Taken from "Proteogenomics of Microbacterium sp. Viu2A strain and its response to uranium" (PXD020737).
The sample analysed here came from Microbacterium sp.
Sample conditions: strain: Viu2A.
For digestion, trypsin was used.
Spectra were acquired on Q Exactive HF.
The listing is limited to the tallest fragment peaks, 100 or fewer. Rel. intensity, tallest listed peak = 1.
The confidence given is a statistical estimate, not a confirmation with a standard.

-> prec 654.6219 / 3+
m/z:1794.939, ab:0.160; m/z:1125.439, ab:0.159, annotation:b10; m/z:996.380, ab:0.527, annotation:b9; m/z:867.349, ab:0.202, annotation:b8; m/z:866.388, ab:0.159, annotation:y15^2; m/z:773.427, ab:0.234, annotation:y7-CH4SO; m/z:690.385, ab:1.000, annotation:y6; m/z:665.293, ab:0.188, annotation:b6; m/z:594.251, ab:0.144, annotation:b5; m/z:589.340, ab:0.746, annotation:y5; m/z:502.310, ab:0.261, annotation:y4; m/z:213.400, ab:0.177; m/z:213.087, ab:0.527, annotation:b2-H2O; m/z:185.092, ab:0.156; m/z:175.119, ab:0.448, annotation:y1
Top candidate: [+42.0106]-STPEHASDEEM[+15.9949]TSAQKR (99%)
Mods: acetylation on the N-terminus and oxidation on M11 | Theoretical neutral mass: 1960.8432 Da | Precursor mass error: +0.3 ppm | Intensity explained: 90%